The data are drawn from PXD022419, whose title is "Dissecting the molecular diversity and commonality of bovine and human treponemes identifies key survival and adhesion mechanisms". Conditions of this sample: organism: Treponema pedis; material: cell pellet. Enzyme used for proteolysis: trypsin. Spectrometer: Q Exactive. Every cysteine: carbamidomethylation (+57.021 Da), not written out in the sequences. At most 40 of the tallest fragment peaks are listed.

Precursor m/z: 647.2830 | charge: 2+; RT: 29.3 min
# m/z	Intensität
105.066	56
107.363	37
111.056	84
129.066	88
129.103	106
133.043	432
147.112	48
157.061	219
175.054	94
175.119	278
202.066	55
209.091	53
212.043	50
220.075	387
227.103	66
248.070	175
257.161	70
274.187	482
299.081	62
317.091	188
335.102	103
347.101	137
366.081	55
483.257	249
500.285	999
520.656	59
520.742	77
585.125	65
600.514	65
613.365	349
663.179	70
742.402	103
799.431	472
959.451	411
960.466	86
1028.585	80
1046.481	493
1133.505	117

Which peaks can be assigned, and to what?
mz,ion
175.12,y1 +R
274.19,y2 +V
500.29,y4 +PE
613.37,y5 +I
742.40,y6 +E
799.43,y7 +G
959.45,y8 +C
1046.48,y9 +S
248.07,b2 +CS
335.10,b3 +S
257.16,y2-NH3
483.26,y4-NH3
317.09,b3-H2O
663.18,b6-H2O
133.04,a1
220.08,a2
209.09,internal PE-H2O
227.10,internal PE
347.10,internal CGE

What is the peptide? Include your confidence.
  CSSCGEIPEVR	99%

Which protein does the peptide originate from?
Methionine--tRNA ligase (metG, S5ZL14, Treponema pedis), residues 174 to 184.